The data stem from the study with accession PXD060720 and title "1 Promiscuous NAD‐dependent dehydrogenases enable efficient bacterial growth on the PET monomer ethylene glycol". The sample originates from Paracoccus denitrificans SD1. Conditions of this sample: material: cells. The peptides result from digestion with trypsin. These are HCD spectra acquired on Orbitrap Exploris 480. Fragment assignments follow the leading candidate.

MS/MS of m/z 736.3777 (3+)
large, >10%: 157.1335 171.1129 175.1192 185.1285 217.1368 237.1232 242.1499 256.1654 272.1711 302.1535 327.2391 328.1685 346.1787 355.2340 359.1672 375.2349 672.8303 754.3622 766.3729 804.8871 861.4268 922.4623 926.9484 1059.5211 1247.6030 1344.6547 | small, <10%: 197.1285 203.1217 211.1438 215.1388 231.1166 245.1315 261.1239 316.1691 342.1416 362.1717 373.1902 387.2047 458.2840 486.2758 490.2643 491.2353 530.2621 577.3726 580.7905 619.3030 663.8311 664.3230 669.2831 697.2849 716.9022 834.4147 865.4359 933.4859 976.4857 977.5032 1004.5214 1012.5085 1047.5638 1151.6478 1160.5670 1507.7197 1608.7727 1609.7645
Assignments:
157.1335	a2
171.1129	internal-AV
175.1192	y1
185.1285	b2
197.1285	internal-IT-18
203.1217	internal-VM-28
215.1388	internal-IT
217.1368	internal-MI-28
231.1166	internal-VM
237.1232	y4-17(2+)
242.1499	internal-AAV
245.1315	internal-MI
256.1654	b3
261.1239	internal-YP
302.1535	internal-AVM
327.2391	a4
328.1685	internal-MIT-18
346.1787	internal-MIT
355.2340	b4
362.1717	internal-TYP
373.1902	internal-AAVM
375.2349	y3
486.2758	b5
490.2643	y4
530.2621	y9(2+)
580.7905	y10(2+)
619.3030	y5
663.8311	y12-18(2+)
664.3230	y12-17(2+)
672.8303	y12(2+)
754.3622	y13(2+)
766.3729	y6
804.8871	y14(2+)
861.4268	y15(2+)
865.4359	y7
922.4623	y8
926.9484	y16(2+)
976.4857	y17(2+)
1047.5638	b10
1059.5211	y9
1160.5670	y10
1247.6030	y11
1344.6547	y12
1507.7197	y13
1608.7727	y14
1609.7645	y14 13C
Peptide call: LAAVMITYPSTHGVFEDTVR - 0.99
PTMs: none
Molecular formula: C99H155N25O30S
Calculated monoisotopic mass: 2206.1092 Da
Error: +0.9 ppm
Share of listed intensity explained: 81%
Bond coverage: 17 of 19
Source protein: Glycine dehydrogenase (decarboxylating) (gcvP, A1B4J2)
Organism: Paracoccus denitrificans
Residues the ladder does not order: L1-A2, T18-V19